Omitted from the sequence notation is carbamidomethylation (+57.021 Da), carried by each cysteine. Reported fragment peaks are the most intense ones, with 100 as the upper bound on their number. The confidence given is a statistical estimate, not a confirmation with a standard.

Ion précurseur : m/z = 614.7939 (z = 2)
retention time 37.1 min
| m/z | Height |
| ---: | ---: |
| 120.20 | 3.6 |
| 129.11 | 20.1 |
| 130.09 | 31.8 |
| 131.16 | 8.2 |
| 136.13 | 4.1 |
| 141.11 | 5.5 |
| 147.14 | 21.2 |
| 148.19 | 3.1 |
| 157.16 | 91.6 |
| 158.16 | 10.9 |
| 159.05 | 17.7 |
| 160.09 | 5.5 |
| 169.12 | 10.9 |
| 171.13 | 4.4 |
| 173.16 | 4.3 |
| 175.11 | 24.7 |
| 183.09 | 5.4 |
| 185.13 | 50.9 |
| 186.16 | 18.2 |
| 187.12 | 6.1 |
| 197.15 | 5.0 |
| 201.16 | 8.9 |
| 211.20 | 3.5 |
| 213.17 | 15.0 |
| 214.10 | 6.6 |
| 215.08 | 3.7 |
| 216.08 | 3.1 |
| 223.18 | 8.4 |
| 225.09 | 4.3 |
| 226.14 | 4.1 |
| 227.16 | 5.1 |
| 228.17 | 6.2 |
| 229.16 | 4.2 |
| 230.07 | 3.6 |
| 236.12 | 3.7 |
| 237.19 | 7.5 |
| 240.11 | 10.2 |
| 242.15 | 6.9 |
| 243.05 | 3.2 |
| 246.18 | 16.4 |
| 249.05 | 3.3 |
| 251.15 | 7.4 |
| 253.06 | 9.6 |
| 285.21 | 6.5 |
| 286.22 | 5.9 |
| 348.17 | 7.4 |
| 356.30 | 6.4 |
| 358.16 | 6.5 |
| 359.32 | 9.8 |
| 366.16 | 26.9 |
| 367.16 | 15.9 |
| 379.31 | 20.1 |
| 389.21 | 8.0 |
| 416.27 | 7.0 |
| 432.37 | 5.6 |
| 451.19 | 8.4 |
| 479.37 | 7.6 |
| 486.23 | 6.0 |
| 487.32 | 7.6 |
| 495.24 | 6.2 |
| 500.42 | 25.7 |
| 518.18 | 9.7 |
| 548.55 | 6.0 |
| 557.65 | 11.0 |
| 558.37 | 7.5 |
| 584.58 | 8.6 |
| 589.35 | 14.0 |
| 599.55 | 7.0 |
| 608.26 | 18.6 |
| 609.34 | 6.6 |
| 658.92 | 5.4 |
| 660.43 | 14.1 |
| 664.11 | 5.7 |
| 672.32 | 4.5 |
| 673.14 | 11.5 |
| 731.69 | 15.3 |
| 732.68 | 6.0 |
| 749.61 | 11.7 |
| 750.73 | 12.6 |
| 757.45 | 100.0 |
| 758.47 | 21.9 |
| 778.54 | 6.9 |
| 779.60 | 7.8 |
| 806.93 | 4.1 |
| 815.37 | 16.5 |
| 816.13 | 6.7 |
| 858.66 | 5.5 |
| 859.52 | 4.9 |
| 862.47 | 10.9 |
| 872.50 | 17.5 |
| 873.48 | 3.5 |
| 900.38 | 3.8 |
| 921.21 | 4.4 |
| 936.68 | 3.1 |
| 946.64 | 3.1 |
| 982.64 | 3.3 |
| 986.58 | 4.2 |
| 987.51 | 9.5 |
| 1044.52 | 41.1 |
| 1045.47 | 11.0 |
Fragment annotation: a2 = 157.16, y1 = 175.11, b2 = 185.13, b3 = 242.15, y7(2+) = 379.31, y3 = 389.21, y4 = 518.18, y5 = 589.35, y6 = 660.43, y7 = 757.45, y7+i = 758.47, y8 = 872.50, y8+i = 873.48, y9 = 987.51, y10 = 1044.52, y10+i = 1045.47
Top candidate: ALGDDPAAEVDR
Assignment confidence: 99%
Modified residues: none | Elemental formula: C50H81N15O21 | Calculated mass: 1227.5731 Da | Error: +0.1 ppm | Matched intensity: 39% | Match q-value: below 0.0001 | Organism: Mycolicibacterium smegmatis | Precursor neutral mass: 1227.573 Da | Order not shown by the fragments: A1-L2, V10-D11

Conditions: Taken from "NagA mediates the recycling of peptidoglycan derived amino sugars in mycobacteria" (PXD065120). organism=Mycolicibacterium smegmatis. Conditions of this sample: material: whole cells; medium: Middlebrook 7H9; time: mid-exponential phase (OD600 0.8); genotype: wild type. Protein cleavage by trypsin. The mass spectrometer used for acquisition was Orbitrap Fusion. MS2 resolution: low (0.5 m/z tolerance).